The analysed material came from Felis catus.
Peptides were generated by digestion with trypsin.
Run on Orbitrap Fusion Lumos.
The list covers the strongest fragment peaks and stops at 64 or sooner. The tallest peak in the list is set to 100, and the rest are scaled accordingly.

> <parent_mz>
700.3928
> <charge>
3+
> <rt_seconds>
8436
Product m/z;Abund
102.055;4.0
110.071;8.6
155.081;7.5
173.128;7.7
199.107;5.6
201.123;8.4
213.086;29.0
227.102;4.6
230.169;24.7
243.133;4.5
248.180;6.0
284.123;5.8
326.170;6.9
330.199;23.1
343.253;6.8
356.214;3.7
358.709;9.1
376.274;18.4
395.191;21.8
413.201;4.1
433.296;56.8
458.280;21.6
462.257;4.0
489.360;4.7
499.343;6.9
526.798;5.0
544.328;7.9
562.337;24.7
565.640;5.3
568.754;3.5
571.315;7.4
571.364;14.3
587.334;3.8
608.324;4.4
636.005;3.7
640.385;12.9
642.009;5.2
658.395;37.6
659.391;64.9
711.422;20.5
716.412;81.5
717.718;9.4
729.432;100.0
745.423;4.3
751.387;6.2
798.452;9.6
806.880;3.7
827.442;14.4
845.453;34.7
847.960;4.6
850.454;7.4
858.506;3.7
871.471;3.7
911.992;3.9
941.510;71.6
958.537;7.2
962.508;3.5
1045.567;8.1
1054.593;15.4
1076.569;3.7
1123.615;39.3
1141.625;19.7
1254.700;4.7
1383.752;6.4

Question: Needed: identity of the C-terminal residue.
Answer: Lysine, K.

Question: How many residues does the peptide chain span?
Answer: Residue count: 16.

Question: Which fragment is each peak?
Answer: 376.274: y1 +K[TMT6plex]; 433.296: y2 +G; 562.337: y3 +E; 659.391: y4 +P; 330.199: y4++; 716.412: y5 +G; 358.709: y5++; 845.453: y6 +E; 958.537: y7 +L; 1045.567: y8 +S; 343.253: b1 +[TMT6plex]-I; 458.280: b2 +D; 571.364: b3 +I; 658.395: b4 +S; 729.432: b5 +A; 941.510: b7 +PD; 1054.593: b8 +L; 1141.625: b9 +S; 1254.700: b10 +L; 1383.752: b11 +E; 544.328: y3-H2O; 827.442: y6-H2O; 571.315: y9-NH3++; 640.385: b4-H2O; 711.422: b5-H2O; 1123.615: b9-H2O; 155.081: internal GP; 173.128: internal IS-CO; 199.107: internal PE-CO; 201.123: internal IS; 213.086: internal PD; 227.102: internal PE; 243.133: internal LE; 284.123: internal APD; 326.170: internal PDL; 413.201: internal PDLS; 102.055: imm E; 230.169: tag ion

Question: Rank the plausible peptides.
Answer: [TMT6plex]-IDISAPDLSLEGPEGK[TMT6plex] (99%)

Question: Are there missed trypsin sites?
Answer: None were missed.

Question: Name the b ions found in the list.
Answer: b1, b2, b3, b4, b5, b7, b8, b9, b10 and b11.

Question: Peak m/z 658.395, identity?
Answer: The peak at m/z 658.395 is the ion b4, which here means the first 4 residues (IDIS), charge 1+.

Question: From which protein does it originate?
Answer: AHNAK nucleoprotein (AHNAK, A0ABI8ARF9), residues 955 to 970.